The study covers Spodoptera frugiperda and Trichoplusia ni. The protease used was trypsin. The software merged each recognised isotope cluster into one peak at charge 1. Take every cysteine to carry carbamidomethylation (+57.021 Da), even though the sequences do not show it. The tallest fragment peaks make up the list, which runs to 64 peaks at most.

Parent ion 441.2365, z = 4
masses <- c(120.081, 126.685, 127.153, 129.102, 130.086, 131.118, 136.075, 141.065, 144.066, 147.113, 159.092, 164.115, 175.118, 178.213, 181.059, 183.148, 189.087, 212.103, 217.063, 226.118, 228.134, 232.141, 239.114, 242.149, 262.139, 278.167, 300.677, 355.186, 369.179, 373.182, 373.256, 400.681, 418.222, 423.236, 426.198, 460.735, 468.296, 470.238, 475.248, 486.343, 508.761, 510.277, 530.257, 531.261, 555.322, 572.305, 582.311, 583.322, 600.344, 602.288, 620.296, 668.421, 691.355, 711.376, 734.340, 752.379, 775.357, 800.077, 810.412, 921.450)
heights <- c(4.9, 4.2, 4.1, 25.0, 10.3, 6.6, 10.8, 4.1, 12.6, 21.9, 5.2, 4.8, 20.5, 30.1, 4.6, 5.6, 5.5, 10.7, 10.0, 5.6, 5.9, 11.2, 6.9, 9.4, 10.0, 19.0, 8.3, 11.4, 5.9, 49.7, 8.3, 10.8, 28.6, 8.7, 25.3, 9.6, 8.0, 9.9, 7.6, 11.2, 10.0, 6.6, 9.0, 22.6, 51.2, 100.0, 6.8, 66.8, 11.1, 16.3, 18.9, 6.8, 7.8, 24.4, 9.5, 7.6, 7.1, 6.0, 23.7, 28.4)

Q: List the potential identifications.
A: DTRPLQLQTHPNVDK
P(correct): 99%

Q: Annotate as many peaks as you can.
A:
147.11 → y1 +K
262.14 → y2 +D
475.25 → y4 +NV
572.31 → y5 +P
355.19 → y6++ +H
810.41 → y7 +T
373.18 → b3 +DTR
470.24 → b4 +P
583.32 → b5 +L
711.38 → b6 +Q
129.10 → y1-H2O
130.09 → y1-NH3
691.36 → y6-H2O
921.45 → y8-NH3
460.74 → y8-H2O++
189.09 → a2
555.32 → a5
212.10 → internal PN
239.11 → internal TH
242.15 → internal LQ
426.20 → internal PNVD
468.30 → internal TRPL

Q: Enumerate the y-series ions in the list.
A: y1, y2, y4, y5, y6 and y7.

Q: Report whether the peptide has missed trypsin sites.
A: None were missed.

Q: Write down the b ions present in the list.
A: b3, b4, b5 and b6.

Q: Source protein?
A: Coatomer subunit delta (LOC113505136, A0A7E5WRU4, Trichoplusia ni), residues 315 to 329.